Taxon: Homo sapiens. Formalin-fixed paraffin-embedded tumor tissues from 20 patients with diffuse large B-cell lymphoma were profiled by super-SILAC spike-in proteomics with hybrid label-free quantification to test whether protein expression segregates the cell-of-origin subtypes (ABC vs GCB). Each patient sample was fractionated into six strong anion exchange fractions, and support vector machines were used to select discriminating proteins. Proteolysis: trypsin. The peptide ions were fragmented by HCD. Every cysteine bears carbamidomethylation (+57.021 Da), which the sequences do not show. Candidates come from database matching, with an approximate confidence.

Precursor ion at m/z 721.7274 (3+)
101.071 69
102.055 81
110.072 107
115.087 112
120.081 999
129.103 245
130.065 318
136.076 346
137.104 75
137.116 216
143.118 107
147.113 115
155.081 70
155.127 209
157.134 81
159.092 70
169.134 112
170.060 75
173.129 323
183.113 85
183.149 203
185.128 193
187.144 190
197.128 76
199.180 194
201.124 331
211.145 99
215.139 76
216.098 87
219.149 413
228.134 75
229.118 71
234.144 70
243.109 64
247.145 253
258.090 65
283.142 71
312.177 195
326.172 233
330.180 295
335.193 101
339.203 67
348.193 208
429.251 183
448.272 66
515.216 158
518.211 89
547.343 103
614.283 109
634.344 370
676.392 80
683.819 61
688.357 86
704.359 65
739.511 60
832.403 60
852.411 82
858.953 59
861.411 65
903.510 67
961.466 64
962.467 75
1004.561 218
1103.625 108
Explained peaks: 120.081 is immonium F; 219.149 is a2; 330.180 is b3-H2O; 247.145 is b2; 129.103 is y1-H2O; 1004.561 is y9; 348.193 is b3; 429.251 is b4-H2O; 147.113 is y1; 1103.625 is y10; 547.343 is y5; 335.193 is y3; 102.055 is immonium E; 676.392 is y6; 962.467 is b9 M+1; 159.092 is y3-H2O^2; 234.144 is y2; 903.510 is y8; 448.272 is y4; 961.466 is b9; 858.953 is y16^2
Shortlist:
1) FVTVPSSNEVVTNLEVLTSK - secure
Mods: none; Elemental formula: C96H159N23O33; Calculated monoisotopic mass: 2162.1471 Da; Precursor mass error: +6.1 ppm; Matched intensity: 40%; Bond coverage: 13 of 19; Observed mass: 2162.160 Da; Order taken from the database: F1-V2, P5-E9, N13-L14